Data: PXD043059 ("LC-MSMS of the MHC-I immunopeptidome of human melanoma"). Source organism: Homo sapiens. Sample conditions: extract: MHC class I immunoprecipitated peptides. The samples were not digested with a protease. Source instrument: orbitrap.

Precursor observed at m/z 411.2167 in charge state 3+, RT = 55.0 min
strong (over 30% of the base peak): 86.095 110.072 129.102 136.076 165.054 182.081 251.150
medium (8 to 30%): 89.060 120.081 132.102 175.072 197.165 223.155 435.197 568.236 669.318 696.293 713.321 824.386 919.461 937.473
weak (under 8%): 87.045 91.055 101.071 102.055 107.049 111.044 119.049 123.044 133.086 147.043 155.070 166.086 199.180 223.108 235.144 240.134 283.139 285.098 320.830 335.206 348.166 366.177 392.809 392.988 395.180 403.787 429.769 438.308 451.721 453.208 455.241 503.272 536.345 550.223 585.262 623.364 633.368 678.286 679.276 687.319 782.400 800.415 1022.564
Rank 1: HLDSDQKLLY (near certain, 99%)
Modifications: none
Elemental formula: C55H86N14O18
Theoretical neutral mass: 1230.6245 Da
Error: +3.1 ppm
Cleavages seen: 8 of 9
Protein: KRAB domain-containing protein 5 (KRBOX5, Q7Z2F6)
Position in protein: 20-29
Precursor neutral mass: 1230.628 Da
Assigned peaks: Y immonium at 136.076; L/I immonium at 86.095; y1 at 182.081; H immonium at 110.072; b2 at 251.150; b8-H2O at 919.461; a2 at 223.155; b8 at 937.473; b6 at 696.293; b5 at 568.236; b4-H2O at 435.197; b7 at 824.386; b3-H2O at 348.166; b4 at 453.208; b3 at 366.177; b5-H2O at 550.223; y4 at 536.345; Q immonium at 101.071; b6-H2O at 678.286